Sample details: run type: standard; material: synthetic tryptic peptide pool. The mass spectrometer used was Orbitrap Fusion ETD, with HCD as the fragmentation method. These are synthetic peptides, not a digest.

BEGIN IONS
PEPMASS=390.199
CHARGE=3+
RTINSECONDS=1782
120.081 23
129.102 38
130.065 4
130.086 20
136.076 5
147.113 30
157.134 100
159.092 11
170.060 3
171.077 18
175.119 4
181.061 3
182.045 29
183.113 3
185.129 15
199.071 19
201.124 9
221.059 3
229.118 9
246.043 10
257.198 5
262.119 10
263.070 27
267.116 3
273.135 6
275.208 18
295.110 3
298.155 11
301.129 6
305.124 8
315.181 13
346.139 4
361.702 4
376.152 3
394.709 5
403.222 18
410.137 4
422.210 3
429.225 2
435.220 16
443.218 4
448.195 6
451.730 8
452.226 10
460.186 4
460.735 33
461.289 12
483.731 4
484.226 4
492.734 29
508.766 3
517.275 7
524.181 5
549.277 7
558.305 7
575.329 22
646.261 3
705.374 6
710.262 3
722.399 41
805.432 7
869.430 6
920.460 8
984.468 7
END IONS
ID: ALDM(+15.99)FNWKK, 0.99
Mods: oxidation on M4; Molecular formula: C54H81N13O14S; Calculated monoisotopic mass: 1167.5747 Da
Identified fragments: 120.08 imm. F, 129.10 y1-H2O, 130.09 y1-NH3, 147.11 y1, 157.13 a2, 159.09 imm. W, 185.13 b2, 201.12 internal-LD-CO, 229.12 internal-LD, 257.20 y2-H2O, 262.12 internal-FN, 263.07 internal-DM(+15.99), 267.12 internal-M(+15.99)F-CO, 273.14 internal-NW-CO, 275.21 y2, 295.11 internal-M(+15.99)F, 301.13 internal-NW, 315.18 internal-WK, 361.70 y5++, 376.15 internal-LDM(+15.99), 403.22 y6-CH4SO++, 410.14 internal-DM(+15.99)F, 429.23 internal-NWK, 435.22 y6++, 448.20 internal-FNW, 460.74 y7-CH4SO++, 461.29 y3, 483.73 y7-H2O++, 484.23 y7-H2O++ isotope, 492.73 y7++, 517.28 y8-CH4SO++, 524.18 internal-DM(+15.99)FN, 549.28 y8++, 558.31 y4-NH3, 575.33 y4, 705.37 y5-NH3, 722.40 y5, 805.43 y6-CH4SO, 869.43 y6, 920.46 y7-CH4SO, 984.47 y7